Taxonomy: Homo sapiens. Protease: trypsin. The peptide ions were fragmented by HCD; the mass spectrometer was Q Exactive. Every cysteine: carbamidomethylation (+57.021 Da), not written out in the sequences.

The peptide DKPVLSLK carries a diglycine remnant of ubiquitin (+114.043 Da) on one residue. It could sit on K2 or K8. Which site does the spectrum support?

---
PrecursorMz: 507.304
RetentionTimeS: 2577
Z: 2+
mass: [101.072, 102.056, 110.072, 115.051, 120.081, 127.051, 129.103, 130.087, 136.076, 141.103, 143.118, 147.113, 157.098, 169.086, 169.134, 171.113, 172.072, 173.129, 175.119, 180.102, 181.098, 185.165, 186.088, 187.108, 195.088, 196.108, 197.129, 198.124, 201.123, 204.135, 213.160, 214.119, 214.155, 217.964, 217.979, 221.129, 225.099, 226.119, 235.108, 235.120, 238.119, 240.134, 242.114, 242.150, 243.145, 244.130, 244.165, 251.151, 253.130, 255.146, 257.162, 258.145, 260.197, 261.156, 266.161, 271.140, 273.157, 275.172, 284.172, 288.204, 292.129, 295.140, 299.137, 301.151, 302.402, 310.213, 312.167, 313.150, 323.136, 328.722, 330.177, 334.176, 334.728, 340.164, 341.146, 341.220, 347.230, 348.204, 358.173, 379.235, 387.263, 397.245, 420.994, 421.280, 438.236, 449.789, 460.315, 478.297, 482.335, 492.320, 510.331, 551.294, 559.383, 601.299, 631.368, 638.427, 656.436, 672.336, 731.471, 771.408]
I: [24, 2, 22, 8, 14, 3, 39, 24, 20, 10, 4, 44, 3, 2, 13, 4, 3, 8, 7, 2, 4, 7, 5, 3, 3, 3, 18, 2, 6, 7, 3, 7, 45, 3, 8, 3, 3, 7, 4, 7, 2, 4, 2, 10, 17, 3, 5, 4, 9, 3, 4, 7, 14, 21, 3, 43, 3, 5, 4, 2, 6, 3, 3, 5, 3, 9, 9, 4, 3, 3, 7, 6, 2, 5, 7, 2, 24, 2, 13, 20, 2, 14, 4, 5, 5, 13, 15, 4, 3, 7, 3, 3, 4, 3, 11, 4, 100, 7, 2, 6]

The residue carrying it is K2: DK(+114.04)PVLSLK. The modification must be on K2, not on K8, to fit y1 at 147.113, y3 at 347.230 and y6 at 656.436.

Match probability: 99%
Peak annotations:
147.113: y1
260.197: y2
347.230: y3
460.315: y4
559.383: y5
656.436: y6
328.722: y6^2+
449.789: y7^2+
358.173: b2
129.103: y1-H2O
130.087: y1-NH3
638.427: y6-H2O
340.164: b2-H2O
341.146: b2-NH3
330.177: a2
310.213: int. PVL
397.245: int. PVLS
510.331: int. PVLSL